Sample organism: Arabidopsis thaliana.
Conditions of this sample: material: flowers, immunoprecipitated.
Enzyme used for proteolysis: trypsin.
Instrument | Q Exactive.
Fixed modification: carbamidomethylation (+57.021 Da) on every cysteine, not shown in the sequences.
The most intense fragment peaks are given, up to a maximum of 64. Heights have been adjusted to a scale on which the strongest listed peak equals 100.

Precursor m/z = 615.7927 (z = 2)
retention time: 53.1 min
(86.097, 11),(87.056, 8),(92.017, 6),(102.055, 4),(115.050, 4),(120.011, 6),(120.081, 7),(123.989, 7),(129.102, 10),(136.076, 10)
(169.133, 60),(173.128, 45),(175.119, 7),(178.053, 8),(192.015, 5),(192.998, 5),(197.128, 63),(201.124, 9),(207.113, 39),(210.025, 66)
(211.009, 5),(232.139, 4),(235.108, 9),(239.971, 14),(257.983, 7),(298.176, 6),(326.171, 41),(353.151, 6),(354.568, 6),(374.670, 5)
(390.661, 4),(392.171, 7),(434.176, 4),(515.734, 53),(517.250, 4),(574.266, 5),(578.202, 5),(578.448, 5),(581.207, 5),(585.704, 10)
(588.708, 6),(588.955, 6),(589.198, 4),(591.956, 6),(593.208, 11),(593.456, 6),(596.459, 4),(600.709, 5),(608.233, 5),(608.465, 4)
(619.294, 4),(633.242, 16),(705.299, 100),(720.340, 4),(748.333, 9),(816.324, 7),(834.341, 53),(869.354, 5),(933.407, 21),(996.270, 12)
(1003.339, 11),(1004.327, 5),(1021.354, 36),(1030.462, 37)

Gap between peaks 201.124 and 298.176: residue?
The step is 97.052; proline (P) has residue mass 97.053 and matches it.

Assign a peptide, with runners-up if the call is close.
SIPVEPSECGR - 99%

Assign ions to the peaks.
immonium L/I 86.10 | immonium E 102.06 | a(2) 173.13 | y(1) 175.12 | b(2) 201.12 | y(2) 232.14 | b(3) 298.18 | internal PVE 326.17 | y(6)²⁺ 353.15 | y(3) 392.17 | y(9)²⁺ 515.73 | y(6) 705.30 | y(7)-H2O 816.32 | y(7) 834.34 | y(8) 933.41 | y(9) 1030.46

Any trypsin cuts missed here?
Count: 0.

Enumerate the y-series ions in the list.
y1, y2, y3, y6, y7, y8 and y9.

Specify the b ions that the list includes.
b2 and b3.

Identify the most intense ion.
m/z 705.299 is y(6): the last 6 residues (PSECGR), charge 1+.